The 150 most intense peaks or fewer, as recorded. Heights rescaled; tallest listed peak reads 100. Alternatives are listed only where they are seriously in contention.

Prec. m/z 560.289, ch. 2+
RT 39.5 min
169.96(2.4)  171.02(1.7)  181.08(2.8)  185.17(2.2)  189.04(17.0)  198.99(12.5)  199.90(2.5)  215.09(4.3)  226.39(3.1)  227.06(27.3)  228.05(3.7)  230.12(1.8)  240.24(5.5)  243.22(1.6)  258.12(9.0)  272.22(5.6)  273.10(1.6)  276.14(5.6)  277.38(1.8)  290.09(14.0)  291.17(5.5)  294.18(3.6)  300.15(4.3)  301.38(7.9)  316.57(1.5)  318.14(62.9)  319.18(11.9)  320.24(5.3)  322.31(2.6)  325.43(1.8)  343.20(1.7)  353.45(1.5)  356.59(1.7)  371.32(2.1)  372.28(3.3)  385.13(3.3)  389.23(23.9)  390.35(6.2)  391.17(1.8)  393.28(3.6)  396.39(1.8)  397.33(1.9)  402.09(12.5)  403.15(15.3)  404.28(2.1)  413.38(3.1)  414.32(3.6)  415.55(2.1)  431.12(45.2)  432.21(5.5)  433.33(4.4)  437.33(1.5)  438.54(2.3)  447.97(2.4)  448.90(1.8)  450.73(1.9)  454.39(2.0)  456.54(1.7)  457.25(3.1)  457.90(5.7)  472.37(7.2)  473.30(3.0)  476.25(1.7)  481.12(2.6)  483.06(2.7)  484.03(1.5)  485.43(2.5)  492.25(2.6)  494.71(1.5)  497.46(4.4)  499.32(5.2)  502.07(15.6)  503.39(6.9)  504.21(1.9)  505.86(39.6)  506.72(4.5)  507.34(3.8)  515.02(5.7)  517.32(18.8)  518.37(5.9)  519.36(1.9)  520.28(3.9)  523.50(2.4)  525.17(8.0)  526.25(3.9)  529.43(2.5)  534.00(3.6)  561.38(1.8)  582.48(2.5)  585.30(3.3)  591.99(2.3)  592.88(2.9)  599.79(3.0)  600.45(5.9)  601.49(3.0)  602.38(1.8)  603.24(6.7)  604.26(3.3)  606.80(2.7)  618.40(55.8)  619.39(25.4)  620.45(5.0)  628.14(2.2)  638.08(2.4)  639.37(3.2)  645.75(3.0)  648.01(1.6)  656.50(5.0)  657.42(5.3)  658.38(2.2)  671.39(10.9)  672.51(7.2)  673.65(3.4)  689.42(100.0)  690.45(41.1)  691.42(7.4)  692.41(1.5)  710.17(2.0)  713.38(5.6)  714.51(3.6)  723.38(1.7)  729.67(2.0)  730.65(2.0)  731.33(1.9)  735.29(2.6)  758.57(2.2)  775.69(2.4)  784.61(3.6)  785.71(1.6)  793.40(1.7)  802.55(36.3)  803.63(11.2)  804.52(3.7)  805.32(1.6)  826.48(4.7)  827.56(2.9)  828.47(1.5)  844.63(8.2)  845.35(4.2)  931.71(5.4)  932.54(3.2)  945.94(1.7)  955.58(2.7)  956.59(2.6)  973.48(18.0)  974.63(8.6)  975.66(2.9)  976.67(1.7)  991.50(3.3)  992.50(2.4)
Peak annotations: 276.14 (y2) | 389.23 (y3) | 517.32 (y4) | 618.40 (y5) | 689.42 (y6) | 802.55 (y7) | 402.09 (y7^2) | 189.04 (b1) | 318.14 (b2) | 431.12 (b3) | 502.07 (b4) | 603.24 (b5) | 973.48 (b8) | 258.12 (y2-H2O) | 499.32 (y4-H2O) | 671.39 (y6-H2O) | 300.15 (b2-H2O) | 585.30 (b5-H2O) | 713.38 (b6-H2O) | 826.48 (b7-H2O) | 290.09 (a2) | 403.15 (a3) | 390.35 (y3 M+1) | 432.21 (b3 M+1) | 518.37 (y4 M+1) | 604.26 (b5 M+1) | 619.39 (y5 M+1) | 690.45 (y6 M+1) | 803.63 (y7 M+1) | 827.56 (b7-H2O M+1) | 974.63 (b8 M+1)
Call: (+27.99)-C(+57.02)ELATKLEK (confidence 0.90)
Modifications: formylation on the N-terminus and carbamidomethylation on C1
Molecular formula: C47H82N12O17S
Intensity explained: 57%
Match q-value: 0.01
Precursor neutral mass: 1118.563 Da
Order taken from the database: none

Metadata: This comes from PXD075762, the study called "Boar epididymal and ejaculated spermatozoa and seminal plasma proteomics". Sampled organism(s): Sus scrofa domesticus. Experimental condition: strain: Pietrain; material: ejaculated spermatozoa; health: mature fertile; fraction: gel band 18; extract: SDS extraction, SDS-PAGE in-gel tryptic digest. Protease for the digest: trypsin. Fragment spectra were generated by CID and measured on LTQ Orbitrap Velos. Low-resolution MS/MS; allow 0.5 m/z on fragment masses.